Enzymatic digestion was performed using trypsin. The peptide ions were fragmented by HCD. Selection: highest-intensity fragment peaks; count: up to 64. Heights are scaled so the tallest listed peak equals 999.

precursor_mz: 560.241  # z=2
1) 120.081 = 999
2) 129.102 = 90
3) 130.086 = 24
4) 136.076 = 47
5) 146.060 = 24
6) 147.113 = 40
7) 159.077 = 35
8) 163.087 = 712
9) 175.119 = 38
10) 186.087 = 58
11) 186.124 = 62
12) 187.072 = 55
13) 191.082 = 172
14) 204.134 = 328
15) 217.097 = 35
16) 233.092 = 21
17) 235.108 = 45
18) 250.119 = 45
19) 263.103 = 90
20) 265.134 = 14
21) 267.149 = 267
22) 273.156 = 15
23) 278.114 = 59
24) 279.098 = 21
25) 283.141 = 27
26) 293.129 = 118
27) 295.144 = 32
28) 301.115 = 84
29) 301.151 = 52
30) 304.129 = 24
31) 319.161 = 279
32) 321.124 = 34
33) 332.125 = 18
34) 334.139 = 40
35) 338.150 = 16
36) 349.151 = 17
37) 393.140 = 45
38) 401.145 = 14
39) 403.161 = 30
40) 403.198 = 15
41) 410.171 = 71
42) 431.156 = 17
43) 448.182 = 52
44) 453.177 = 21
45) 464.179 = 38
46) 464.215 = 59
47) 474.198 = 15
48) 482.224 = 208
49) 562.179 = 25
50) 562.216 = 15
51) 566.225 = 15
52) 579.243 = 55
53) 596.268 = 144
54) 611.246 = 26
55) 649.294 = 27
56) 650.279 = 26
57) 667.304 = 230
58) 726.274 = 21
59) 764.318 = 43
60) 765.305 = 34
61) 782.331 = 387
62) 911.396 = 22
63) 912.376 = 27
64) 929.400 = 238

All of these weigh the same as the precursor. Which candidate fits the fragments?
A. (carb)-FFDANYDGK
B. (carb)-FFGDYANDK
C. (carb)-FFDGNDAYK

It's A: (carb)-FFDANYDGK.

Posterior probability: 99%
Peak assignments: 120.081 (imm(F)) | 163.087 (a1) | 782.331 (y7) | 204.134 (y2) | 319.161 (y3) | 929.400 (y8) | 667.304 (y6) | 482.224 (y4) | 191.082 (b1) | 596.268 (y5) | 263.103 (FD internal) | 129.102 (y1-H2O) | 301.115 (DAN internal) | 186.124 (y2-H2O) | 464.215 (y4-H2O) | 278.114 (NY internal) | 186.087 (AN internal) | 579.243 (y5-NH3) | 187.072 (DA internal) | 301.151 (y3-H2O) | 448.182 (FDAN internal) | 136.076 (imm(Y)) | 250.119 (NY-CO internal) | 235.108 (FD-CO internal) | 393.140 (NYD internal) | 764.318 (y7-H2O) | 334.139 (FDA internal) | 147.113 (y1) | 464.179 (DANY internal) | 159.077 (DA-CO internal) | 765.305 (y7-NH3) | 912.376 (y8-NH3) | 649.294 (y6-H2O) | 650.279 (y6-NH3) | 130.086 (y1-NH3) | 911.396 (y8-H2O) | 453.177 (b3) | 279.098 (YD internal) | 349.151 (ANY internal) | 338.150 (b2)